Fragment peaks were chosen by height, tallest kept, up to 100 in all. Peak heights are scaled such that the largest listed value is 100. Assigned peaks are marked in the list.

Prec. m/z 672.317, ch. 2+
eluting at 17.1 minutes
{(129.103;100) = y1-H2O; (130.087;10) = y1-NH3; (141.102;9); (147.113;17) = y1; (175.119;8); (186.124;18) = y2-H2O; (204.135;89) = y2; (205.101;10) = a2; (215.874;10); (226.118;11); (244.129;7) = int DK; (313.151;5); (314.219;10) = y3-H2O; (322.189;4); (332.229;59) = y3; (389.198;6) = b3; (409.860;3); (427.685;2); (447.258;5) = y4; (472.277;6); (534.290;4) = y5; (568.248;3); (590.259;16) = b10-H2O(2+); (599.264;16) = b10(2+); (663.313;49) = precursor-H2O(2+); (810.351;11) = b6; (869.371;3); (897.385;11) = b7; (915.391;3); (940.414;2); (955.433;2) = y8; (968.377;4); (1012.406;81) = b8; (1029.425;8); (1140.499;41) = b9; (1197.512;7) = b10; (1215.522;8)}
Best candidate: TMREEYSDKGK
Chance of being right: 0.99
Modifications: none
Chemical formula: C55H90N16O21S
Calculated monoisotopic mass: 1342.6187 Da
Cleavages seen: 6 of 10
From protein: Cyclin-dependent kinase 11B (Cdk11b, P24788)
Position in protein: 217-227
Taxon: Mus musculus
Measured neutral mass: 1342.619 Da
Order taken from the database: T1-R3, E4-Y6

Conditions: Sample organism: Mus musculus. Nuclear extracts from 50 million cells, sonication and Benzonase digestion, overnight GFP-trap magnetic agarose immunoprecipitation, five washes. Sample conditions: material: nuclear extract; extract: GFP-trap immunoprecipitate. Enzyme used for proteolysis: trypsin. The spectra come from Q Exactive HF-X, and fragmentation was by HCD.